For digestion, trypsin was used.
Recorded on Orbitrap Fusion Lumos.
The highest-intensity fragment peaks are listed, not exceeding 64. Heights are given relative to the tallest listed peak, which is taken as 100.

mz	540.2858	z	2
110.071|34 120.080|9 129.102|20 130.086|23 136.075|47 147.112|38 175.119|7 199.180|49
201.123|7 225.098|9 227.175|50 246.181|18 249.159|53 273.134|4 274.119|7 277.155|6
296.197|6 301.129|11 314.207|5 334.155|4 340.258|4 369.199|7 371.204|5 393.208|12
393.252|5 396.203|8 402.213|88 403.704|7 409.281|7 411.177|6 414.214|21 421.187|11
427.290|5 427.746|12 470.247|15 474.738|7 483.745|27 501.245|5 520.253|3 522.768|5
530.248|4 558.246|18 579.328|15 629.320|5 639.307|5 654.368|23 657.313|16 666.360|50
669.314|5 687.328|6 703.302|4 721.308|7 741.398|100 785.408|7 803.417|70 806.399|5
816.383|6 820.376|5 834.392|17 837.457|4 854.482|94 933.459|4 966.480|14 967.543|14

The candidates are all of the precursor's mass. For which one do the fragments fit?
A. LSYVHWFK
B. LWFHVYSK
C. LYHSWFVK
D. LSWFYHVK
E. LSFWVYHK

The answer is C. The counts of b and y ions that match are 5 for A, 4 for B, 15 for C, 7 for D and 5 for E.

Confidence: 0.99
Assignments:
* 110.071 = immonium H
* 120.080 = immonium F
* 129.102 = y1-H2O+
* 130.086 = y1-NH3+
* 136.075 = immonium Y
* 147.112 = y1+
* 225.098 = internal HS
* 246.181 = y2+
* 249.159 = a2+
* 273.134 = internal YH-CO
* 274.119 = internal SW
* 277.155 = b2+
* 301.129 = internal YH
* 334.155 = internal WF
* 393.208 = y6-H2O++
* 393.252 = y3+
* 396.203 = b3-H2O+
* 402.213 = y6++
* 411.177 = internal HSW
* 414.214 = b3+
* 421.187 = internal SWF
* 474.738 = y7-H2O++
* 483.745 = y7++
* 501.245 = b4+
* 520.253 = internal SWFV
* 558.246 = internal HSWF
* 579.328 = y4+
* 666.360 = y5+
* 669.314 = b5-H2O+
* 687.328 = b5+
* 785.408 = y6-H2O+
* 803.417 = y6+
* 806.399 = a6+
* 816.383 = b6-H2O+
* 834.392 = b6+
* 933.459 = b7+
* 966.480 = y7+
Probably mixed in: ILISLATGHR, 2+, precursor 540.83. Ions: y1+ 175.119, b2+ 227.175, b3+ 340.258, y3+ 369.199, b4+ 427.290, y4+ 470.247, y6+ 654.368, y7+ 741.398, y8+ 854.482